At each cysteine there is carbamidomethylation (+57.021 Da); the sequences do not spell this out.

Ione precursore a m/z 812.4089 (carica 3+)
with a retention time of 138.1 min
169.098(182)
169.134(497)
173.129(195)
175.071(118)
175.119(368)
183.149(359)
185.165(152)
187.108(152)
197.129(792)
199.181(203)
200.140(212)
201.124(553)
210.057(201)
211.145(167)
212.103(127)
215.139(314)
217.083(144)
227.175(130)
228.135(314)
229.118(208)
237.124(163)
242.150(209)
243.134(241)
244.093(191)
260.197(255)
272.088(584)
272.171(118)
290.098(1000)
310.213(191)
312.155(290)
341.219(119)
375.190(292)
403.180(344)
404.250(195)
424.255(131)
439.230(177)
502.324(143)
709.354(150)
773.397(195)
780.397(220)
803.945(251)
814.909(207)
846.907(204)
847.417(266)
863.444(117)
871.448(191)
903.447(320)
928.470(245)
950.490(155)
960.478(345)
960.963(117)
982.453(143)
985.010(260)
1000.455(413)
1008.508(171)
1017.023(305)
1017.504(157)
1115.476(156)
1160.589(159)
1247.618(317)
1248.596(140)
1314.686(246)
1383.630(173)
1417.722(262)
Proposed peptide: SSDILNIM[Oxidation]QGISEEERDELLK
P(correct): 0.99
Alternatives: nothing close
Modified residues: oxidation on M8
Molecular formula: C101H171N27O40S
Theoretical neutral mass: 2434.1897 Da
Intensity explained: 39%
Bonds covered: 12 of 20
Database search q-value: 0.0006
Protein: Phospholipid/glycerol acyltransferase domain-containing protein (acl-5, Q21812)
Residues: 456-476
Measured neutral mass: 2434.205 Da
Stretches of unproven order: G10-I11, E13-D17, E18-L19, L20-K21
Labelled peaks: y2 at 260.20 | y4 at 502.32 | y9 at 1160.59 | y10 at 1247.62 | y12 at 1417.72 | y12^2 at 709.35 | y13^2 at 773.40 | y14^2 at 846.91 | y15^2 at 903.45 | y16^2 at 960.48 | y17^2 at 1017.02 | b2 at 175.07 | b3 at 290.10 | b4 at 403.18 | y14-64^2 at 814.91 | y15-64^2 at 871.45 | y16-64^2 at 928.47 | y17-64^2 at 985.01 | y17-17^2 at 1008.51 | b3-18 at 272.09 | a4 at 375.19 | internal ILN at 341.22

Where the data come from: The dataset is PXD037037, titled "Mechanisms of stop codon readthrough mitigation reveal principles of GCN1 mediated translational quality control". Species in the dataset: Caenorhabditis elegans and Homo sapiens. Cleavage enzyme: trypsin. Acquisition details: instrument Q Exactive HF, fragmentation HCD.